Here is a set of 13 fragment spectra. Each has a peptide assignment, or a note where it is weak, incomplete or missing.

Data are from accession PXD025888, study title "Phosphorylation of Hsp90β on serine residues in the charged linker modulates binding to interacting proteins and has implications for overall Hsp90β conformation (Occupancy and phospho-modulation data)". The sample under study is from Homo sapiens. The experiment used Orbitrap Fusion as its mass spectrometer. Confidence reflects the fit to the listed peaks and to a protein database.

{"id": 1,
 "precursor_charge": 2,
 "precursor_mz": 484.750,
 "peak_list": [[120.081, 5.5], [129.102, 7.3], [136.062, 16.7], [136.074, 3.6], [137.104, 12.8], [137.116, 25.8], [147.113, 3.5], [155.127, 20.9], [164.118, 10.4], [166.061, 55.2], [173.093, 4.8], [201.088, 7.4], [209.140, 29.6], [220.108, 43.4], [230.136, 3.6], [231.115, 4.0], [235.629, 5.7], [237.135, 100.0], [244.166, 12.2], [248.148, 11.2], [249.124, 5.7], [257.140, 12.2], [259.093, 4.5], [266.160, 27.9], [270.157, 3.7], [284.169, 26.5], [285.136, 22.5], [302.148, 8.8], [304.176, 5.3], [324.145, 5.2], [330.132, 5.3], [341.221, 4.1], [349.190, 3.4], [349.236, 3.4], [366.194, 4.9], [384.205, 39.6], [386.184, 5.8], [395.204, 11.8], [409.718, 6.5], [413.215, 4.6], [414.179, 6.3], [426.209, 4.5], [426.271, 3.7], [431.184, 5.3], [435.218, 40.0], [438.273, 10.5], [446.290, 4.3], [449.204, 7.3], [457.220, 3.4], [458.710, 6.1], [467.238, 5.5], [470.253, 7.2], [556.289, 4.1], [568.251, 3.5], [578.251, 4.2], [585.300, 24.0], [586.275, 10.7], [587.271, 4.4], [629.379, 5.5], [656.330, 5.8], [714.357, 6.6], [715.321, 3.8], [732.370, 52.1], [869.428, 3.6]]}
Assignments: b2 at 237.135, y6 at 732.370, y7++ at 435.218, b3 at 384.205, a2 at 209.140, y2-H2O at 266.160, y2 at 284.169, y1-H2O at 137.116, y5 at 585.300, internal-HF at 285.136, y1 at 155.127, internal-HF-CO at 257.140, y3-H2O at 395.204, internal-AE at 201.088, internal-FTAE at 449.204, y6-H2O at 714.357, internal-HFT at 386.184, internal-FT at 249.124, imm(F) at 120.081, b4-H2O at 467.238, internal-TAEE at 431.184, internal-AEE at 330.132, b3-H2O at 366.194, internal-TA at 173.093, y3 at 413.215, y7-H2O++ at 426.209, internal-EE at 259.093, b5 at 556.289, internal-FT-H2O at 231.115, y7 at 869.428, internal-HFTA at 457.220
Rank 1: VHFTAEEK[+8.0142] (prob. 0.99)
Molecular formula: C37[13C]6H65N9[15N]2O14; Calculated monoisotopic mass: 967.4854 Da; Share of listed intensity explained: 63%; Bonds covered: 6 of 7; Residues the ladder does not order: T4-A5

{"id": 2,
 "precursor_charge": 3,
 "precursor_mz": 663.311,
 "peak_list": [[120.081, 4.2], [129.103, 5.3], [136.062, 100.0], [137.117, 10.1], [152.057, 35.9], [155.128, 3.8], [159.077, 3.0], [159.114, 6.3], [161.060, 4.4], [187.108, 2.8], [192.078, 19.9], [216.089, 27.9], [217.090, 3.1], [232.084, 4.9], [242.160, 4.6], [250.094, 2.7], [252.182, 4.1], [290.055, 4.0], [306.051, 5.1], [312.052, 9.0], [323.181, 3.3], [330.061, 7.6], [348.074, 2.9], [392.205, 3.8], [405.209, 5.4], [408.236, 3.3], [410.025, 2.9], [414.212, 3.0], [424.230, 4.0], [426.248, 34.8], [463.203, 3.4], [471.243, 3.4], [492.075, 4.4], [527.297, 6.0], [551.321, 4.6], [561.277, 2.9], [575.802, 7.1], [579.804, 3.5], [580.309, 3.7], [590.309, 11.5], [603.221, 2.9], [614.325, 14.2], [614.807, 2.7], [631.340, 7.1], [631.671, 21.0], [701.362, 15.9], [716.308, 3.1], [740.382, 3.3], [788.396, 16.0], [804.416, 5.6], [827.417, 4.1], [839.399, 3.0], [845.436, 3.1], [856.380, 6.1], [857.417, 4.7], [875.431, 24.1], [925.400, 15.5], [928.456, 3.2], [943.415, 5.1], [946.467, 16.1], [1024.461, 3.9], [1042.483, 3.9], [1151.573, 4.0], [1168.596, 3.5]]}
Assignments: y4 at 426.248, y9 at 875.431, y10 at 946.467, y8 at 788.396, y7 at 701.362, b9-H2O at 925.400, y6 at 614.325, b6-H3PO4 at 590.309, y1-H2O at 137.117, b8 at 856.380, y5 at 527.297, b9 at 943.415, y9-H2O at 857.417, y2 at 242.160, b10-H2O at 1024.461, b10 at 1042.483, y1 at 155.128, b9-H2O++ at 463.203, y4-H2O at 408.236, b3 at 323.181, y10-H2O at 928.456, b9-H3PO4 at 845.436
Rank 1: K[+8.0142]DAPTS[+79.9663]PASVASSSSTPSSK[+8.0142] (prob. 0.80); alternatively K[+8.0142]DAPT[+79.9663]SPASVASSSSTPSSK[+8.0142] (prob. 0.15)

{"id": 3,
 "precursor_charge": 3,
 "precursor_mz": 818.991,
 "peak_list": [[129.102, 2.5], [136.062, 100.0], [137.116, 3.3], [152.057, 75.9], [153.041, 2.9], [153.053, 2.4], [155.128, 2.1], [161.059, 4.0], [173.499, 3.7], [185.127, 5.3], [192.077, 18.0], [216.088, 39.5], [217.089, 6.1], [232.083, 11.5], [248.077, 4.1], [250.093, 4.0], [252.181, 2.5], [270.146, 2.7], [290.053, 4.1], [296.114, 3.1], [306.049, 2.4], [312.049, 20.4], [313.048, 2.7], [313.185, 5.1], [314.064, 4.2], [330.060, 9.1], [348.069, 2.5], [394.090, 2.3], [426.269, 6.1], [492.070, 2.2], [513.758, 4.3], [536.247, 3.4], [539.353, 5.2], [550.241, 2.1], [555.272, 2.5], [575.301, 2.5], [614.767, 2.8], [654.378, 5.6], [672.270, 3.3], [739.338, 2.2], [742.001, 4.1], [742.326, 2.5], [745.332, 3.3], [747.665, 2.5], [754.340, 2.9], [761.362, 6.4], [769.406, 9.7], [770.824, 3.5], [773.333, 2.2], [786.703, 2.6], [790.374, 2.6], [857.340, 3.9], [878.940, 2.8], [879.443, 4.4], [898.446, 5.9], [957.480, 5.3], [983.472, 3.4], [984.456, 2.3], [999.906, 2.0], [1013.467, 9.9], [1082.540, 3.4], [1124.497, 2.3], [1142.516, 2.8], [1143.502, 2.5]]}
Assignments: none made
Rank 1: no confident match

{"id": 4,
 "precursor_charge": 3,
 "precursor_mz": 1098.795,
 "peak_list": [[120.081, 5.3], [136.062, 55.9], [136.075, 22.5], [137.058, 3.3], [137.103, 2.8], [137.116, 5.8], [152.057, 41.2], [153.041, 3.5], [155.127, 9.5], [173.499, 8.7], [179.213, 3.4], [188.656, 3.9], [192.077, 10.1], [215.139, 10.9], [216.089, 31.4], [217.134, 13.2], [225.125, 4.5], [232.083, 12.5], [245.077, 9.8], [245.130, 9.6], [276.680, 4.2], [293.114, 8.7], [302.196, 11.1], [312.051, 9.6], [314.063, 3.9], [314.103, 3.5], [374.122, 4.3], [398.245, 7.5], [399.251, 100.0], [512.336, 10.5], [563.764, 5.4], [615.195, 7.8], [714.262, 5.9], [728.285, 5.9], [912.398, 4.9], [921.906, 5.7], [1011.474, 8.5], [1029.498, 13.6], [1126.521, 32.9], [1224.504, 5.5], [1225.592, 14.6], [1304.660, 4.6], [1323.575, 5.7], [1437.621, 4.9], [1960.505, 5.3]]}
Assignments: none made
Rank 1: unassigned

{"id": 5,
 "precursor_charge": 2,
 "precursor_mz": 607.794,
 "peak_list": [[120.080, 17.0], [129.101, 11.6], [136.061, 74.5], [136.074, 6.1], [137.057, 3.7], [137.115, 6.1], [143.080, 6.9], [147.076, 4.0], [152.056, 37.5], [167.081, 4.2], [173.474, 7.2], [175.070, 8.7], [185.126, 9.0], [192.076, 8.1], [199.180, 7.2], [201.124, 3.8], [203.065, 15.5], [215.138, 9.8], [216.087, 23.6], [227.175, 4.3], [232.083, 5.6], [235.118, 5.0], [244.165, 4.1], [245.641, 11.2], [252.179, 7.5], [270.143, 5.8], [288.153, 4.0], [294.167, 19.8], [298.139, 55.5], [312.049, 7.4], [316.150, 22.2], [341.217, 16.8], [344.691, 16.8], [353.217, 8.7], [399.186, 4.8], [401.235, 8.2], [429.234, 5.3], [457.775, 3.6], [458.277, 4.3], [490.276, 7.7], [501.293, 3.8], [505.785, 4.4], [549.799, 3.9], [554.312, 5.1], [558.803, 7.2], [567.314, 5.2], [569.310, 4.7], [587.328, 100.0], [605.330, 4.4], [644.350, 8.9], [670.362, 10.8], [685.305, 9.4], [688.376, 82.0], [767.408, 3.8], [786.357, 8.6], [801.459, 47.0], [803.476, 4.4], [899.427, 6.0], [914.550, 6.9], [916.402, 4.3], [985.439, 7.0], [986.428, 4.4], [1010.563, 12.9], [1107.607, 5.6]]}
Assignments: y5-H3PO4 at 587.328, y6-H3PO4 at 688.376, b3-H2O at 298.139, y7-H3PO4 at 801.459, b3 at 316.150, y5-H3PO4++ at 294.167, y6-H3PO4++ at 344.691, b2 at 203.065, internal-IT at 215.138, y5 at 685.305, y1 at 185.126, y3-H3PO4 at 353.217, a2 at 175.070, y6 at 786.357, y7-H3PO4++ at 401.235, y4-H3PO4 at 490.276, internal-LI-CO at 199.180, precursor-H3PO4++ at 558.803, y8-H3PO4 at 914.550, y7 at 899.427, b4 at 429.234, internal-PH at 235.118, internal-LI at 227.175, a3 at 288.153, y9-H3PO4++ at 501.293, internal-SL at 201.124, y8-H3PO4++ at 457.775
Rank 1: DSLITPHVS[+79.9663]R[+10.0083] (prob. 0.99)
Molecular formula: C42[13C]6H82N11[15N]4O19P; Calculated monoisotopic mass: 1213.5732 Da; Share of listed intensity explained: 57%; Bonds covered: 5 of 9; Residues the ladder does not order: D1-S2, P6-S9

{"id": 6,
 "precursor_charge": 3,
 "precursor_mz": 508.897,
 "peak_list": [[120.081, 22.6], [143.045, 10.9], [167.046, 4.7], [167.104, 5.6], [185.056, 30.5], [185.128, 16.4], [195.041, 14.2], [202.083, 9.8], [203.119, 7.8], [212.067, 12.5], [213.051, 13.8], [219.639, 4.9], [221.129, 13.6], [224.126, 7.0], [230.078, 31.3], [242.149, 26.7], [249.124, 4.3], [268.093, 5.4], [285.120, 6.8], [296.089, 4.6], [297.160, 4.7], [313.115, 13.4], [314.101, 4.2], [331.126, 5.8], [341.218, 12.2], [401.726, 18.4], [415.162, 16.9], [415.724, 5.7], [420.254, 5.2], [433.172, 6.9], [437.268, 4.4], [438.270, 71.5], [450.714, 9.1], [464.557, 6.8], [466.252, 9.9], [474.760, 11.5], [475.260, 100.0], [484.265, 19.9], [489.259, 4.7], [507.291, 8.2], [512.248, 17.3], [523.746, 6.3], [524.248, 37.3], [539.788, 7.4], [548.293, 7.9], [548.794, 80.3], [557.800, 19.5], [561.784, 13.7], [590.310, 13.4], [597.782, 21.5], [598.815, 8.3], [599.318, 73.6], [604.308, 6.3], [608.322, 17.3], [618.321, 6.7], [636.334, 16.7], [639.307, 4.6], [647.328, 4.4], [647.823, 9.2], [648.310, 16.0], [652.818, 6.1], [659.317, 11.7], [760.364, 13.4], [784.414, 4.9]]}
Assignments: y8-H3PO4++ at 475.260, y9-H3PO4++ at 548.794, y10-H3PO4++ at 599.318, y4 at 438.270, y8++ at 524.248, b2 at 230.078, y2 at 242.149, imm(F) at 120.081, y9++ at 597.782, y7-H3PO4++ at 401.726, y6-H3PO4 at 636.334, y1 at 185.128, y10++ at 648.310, b2-NH3 at 213.051, internal-TF-CO at 221.129, b3-H2O at 313.115, b2-H2O at 212.067, y3 at 341.218, a2 at 202.083, y7++ at 450.714, y5-H3PO4 at 507.291, b3 at 331.126, y4-H2O at 420.254, y4++ at 219.639, y10-H2O++ at 639.307, internal-TF at 249.124, b3-NH3 at 314.101
Rank 1: DNTFFR[+10.0083]ES[+79.9663]PVGR[+10.0083] (prob. 0.99)
Molecular formula: C50[13C]12H94N11[15N]8O23P; Calculated monoisotopic mass: 1523.6673 Da; Share of listed intensity explained: 64%; Bonds covered: 8 of 11; Residues the ladder does not order: D1-N2, R6-S8

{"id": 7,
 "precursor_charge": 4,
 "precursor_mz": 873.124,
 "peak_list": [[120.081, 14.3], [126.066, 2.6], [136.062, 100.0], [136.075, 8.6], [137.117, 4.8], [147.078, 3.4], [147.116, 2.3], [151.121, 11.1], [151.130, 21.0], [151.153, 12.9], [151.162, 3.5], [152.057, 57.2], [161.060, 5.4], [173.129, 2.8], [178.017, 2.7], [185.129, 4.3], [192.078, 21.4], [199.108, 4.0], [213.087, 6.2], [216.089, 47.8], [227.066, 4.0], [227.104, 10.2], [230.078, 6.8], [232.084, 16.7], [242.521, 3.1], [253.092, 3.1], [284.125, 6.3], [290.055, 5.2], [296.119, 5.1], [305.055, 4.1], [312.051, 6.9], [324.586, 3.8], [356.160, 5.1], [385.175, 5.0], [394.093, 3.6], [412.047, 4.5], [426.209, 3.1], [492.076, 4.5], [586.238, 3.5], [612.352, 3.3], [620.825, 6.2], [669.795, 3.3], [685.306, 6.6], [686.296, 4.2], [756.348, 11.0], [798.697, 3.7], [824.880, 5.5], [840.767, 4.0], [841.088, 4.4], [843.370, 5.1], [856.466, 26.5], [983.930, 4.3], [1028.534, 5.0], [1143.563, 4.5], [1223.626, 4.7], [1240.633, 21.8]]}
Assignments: none made
Rank 1: unassigned

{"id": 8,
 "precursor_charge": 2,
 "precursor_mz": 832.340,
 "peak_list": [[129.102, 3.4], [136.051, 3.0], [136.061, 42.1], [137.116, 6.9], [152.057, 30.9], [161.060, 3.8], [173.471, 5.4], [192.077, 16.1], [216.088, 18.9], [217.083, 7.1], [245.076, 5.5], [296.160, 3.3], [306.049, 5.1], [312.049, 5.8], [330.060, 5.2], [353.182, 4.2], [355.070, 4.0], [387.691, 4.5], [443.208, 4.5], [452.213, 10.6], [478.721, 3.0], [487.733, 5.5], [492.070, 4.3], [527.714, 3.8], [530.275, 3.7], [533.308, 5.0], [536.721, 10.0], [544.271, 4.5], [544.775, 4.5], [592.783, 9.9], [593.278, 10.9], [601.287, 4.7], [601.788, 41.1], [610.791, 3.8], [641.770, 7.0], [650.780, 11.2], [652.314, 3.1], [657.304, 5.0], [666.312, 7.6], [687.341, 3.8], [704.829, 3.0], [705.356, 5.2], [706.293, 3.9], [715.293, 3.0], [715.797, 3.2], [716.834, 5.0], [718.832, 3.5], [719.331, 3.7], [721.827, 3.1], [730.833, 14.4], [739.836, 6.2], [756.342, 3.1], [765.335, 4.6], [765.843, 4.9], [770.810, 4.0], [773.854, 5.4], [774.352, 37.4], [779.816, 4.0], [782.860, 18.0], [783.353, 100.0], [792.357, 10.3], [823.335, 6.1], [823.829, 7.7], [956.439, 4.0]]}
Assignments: precursor-H3PO4++ at 783.353, b11-H3PO4++ at 601.788, b13-H3PO4++ at 730.833, b11++ at 650.780, b10++ at 593.278, b8-H3PO4++ at 452.213, b9++ at 536.721, precursor-NH3++ at 823.829, b12-H3PO4++ at 666.312, y2-H2O at 217.083, b11-H2O++ at 641.770, precursor-H2O++ at 823.335, b9-H3PO4++ at 487.733, internal-DE at 245.076, b6 at 705.356, b4 at 533.308, b10-H3PO4++ isotope at 544.775, b7-H3PO4++ at 387.691, b10-H3PO4++ at 544.271, b13++ at 779.816, b13-H2O++ at 770.810, b12-H2O++ at 706.293, b9-H2O++ at 527.714, b6-H2O at 687.341, y13-H3PO4++ isotope at 719.331, y13-H3PO4++ at 718.832, b2 at 296.160, b12++ isotope at 715.797, b12++ at 715.293
Rank 1: ER[+10.0083]AR[+10.0083]GDS[+79.9663]EALDEES (prob. 0.99)
Molecular formula: C48[13C]12H99N12[15N]8O32P; Calculated monoisotopic mass: 1662.6637 Da; Share of listed intensity explained: 50%; Bonds covered: 8 of 13; Residues the ladder does not order: E1-R2, A3-R4, G5-D6, S7-A9

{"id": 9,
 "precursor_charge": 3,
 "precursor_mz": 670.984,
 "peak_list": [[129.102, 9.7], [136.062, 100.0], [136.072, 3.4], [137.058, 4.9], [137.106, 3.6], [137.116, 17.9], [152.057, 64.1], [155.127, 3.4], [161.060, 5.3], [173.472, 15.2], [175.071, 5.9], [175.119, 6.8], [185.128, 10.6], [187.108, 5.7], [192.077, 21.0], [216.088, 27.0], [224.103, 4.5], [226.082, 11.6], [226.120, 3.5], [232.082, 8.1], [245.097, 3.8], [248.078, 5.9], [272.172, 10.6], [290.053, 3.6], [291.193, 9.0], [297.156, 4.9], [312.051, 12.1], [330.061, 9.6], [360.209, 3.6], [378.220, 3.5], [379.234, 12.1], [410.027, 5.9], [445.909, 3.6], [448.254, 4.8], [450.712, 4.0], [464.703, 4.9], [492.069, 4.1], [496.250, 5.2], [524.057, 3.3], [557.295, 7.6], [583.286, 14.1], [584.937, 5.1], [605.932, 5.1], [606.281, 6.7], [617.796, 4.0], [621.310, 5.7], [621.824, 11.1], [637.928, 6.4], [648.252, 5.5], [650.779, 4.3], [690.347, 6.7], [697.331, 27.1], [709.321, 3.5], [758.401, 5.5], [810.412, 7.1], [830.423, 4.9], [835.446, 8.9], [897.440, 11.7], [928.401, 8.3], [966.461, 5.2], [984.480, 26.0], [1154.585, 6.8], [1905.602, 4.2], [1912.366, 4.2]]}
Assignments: y6 at 697.331, y9 at 984.480, y5 at 583.286, y8 at 897.440, y1 at 185.128, internal-PGK[+8.0142] at 291.193, y16++ at 835.446, b9 at 928.401, y16+++ at 557.295, y7 at 810.412, y11 at 1154.585, y13++ at 690.347, b2 at 175.071, y14++ at 758.401, y4 at 496.250, y9-H2O at 966.461, b9-H3PO4 at 830.423, internal-PQA at 297.156, b9++ at 464.703
Rank 1: SSS[+79.9663]PGK[+8.0142]PQAVSSLNSSHSR[+10.0083] (prob. 0.95)
Molecular formula: C65[13C]12H130N21[15N]6O33P; Calculated monoisotopic mass: 2009.9287 Da; Share of listed intensity explained: 28%; Bonds covered: 13 of 18; Residues the ladder does not order: P4-G5, P7-Q8, S16-S18

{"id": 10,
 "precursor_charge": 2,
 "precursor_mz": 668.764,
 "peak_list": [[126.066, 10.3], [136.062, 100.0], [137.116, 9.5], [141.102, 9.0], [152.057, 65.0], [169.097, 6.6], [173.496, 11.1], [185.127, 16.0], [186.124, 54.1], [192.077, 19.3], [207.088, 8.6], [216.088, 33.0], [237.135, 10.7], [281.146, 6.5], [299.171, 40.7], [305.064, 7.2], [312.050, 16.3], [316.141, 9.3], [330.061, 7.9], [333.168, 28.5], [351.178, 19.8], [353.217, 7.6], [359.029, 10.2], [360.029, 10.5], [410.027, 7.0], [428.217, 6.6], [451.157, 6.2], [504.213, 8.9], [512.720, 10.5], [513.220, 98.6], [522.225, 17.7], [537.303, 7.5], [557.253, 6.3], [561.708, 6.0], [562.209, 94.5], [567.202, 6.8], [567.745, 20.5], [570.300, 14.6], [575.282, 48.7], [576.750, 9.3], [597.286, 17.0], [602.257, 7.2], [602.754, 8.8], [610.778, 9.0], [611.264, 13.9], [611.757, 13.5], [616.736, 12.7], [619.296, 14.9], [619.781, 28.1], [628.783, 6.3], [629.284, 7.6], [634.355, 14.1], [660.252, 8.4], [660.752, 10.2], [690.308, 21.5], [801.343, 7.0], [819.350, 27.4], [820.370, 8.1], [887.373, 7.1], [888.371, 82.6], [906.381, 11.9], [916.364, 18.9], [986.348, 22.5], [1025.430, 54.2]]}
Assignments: y8-H3PO4++ at 513.220, y8++ at 562.209, y7-H3PO4 at 888.371, y8-H3PO4 at 1025.430, a2 at 186.124, y4 at 575.282, y2 at 299.171, b3-H2O at 333.168, precursor-H3PO4++ at 619.781, y6 at 819.350, y7 at 986.348, y5 at 690.308, b3 at 351.178, y1 at 185.127, internal-VH at 237.135, precursor-NH3++ isotope at 660.752, precursor-NH3++ at 660.252, internal-HS[+79.9663] at 305.064, y6-H2O at 801.343, y3 at 428.217
Rank 1: NVHS[+79.9663]EDFENR[+10.0083] (prob. 0.99)
Molecular formula: C45[13C]6H76N13[15N]4O23P; Calculated monoisotopic mass: 1335.5120 Da; Share of listed intensity explained: 52%; Bonds covered: 8 of 9; Residues the ladder does not order: N1-V2

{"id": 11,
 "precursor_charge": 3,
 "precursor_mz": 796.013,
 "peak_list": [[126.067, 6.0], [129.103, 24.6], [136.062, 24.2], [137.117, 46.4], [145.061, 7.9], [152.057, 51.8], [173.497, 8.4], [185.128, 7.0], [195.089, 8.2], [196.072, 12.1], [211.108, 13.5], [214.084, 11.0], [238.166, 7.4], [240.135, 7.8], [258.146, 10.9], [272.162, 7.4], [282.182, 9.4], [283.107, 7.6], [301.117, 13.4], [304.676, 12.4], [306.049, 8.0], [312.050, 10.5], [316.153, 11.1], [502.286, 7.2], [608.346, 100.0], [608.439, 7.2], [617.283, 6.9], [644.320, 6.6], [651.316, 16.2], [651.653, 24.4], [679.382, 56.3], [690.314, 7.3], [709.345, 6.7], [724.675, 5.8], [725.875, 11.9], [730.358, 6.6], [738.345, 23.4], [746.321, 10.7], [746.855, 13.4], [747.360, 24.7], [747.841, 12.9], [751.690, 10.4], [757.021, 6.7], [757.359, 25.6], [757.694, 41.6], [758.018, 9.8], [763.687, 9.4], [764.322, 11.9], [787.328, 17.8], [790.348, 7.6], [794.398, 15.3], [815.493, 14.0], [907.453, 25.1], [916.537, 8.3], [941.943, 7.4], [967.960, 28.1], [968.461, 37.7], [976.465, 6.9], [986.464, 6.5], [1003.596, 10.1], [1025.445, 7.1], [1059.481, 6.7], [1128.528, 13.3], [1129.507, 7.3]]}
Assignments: y5 at 608.346, y6 at 679.382, y17++ at 907.453, y15++ at 794.398, y7 at 815.493, b4-H2O at 301.117, y5++ at 304.676, y14++ at 725.875, b3-H2O at 214.084, y9 at 1003.596, y2 at 282.182, y8 at 916.537, b2 at 145.061, precursor-NH3+++ at 790.348, y18-H3PO4++ at 941.943, y9++ at 502.286, y19-H2O++ at 1025.445, y1 at 185.128
Rank 1: GSSSSS[+79.9663]PEHSASSDSTK[+8.0142]APQTPR[+10.0083] (prob. 0.65); alternatively GSS[+79.9663]SSSPEHSASSDSTK[+8.0142]APQTPR[+10.0083] (prob. 0.15); alternatively GSSS[+79.9663]SSPEHSASSDSTK[+8.0142]APQTPR[+10.0083] (prob. 0.10)

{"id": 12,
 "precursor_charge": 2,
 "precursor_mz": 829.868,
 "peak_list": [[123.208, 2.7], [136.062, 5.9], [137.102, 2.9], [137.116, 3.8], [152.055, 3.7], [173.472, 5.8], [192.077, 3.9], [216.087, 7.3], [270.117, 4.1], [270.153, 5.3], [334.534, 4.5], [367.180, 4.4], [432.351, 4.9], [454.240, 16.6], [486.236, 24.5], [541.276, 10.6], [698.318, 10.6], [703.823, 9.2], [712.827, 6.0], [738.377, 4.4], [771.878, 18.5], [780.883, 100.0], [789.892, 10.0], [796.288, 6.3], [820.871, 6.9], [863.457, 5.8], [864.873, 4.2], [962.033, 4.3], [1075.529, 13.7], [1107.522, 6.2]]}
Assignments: none made
Rank 1: no reliable match

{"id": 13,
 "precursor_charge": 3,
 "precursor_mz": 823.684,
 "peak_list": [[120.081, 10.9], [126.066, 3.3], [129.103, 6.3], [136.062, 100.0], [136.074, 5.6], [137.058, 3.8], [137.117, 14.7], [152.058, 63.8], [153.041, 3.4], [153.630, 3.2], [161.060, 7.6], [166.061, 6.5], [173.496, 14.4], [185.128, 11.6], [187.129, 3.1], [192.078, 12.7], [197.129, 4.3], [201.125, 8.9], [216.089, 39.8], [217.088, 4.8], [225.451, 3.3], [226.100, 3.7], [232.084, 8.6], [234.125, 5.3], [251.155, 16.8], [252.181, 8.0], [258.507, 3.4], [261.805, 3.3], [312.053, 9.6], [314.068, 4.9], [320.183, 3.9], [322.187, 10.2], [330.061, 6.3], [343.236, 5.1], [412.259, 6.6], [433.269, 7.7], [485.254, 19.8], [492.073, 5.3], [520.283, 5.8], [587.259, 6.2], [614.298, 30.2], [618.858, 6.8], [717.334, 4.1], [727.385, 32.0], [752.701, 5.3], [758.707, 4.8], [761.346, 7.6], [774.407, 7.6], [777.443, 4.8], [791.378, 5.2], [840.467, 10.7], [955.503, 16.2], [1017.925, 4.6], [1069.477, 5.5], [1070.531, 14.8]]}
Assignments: y5 at 727.385, y4 at 614.298, y3 at 485.254, b2 at 251.155, y7 at 955.503, y8 at 1070.531, y1 at 185.128, y6 at 840.467, y2 at 322.187, b4-H3PO4 at 433.269, b6 at 761.346, imm(Y) at 136.074, y16-NH3++ at 1017.925, b3-H3PO4 at 320.183
Rank 1: K[+8.0142]NS[+79.9663]ITEIS[+79.9663]DNEDDLLEYHR[+10.0083] (prob. 0.85); alternatively K[+8.0142]NSIT[+79.9663]EIS[+79.9663]DNEDDLLEYHR[+10.0083] (prob. 0.10); alternatively K[+8.0142]NS[+79.9663]IT[+79.9663]EISDNEDDLLEYHR[+10.0083] (prob. 0.05)
Molecular formula: C84[13C]12H153N21[15N]6O44P2; Calculated monoisotopic mass: 2468.0265 Da; Share of listed intensity explained: 30%; Bonds covered: 10 of 18; Residues the ladder does not order: K1-N2, S3-E6, I7-E11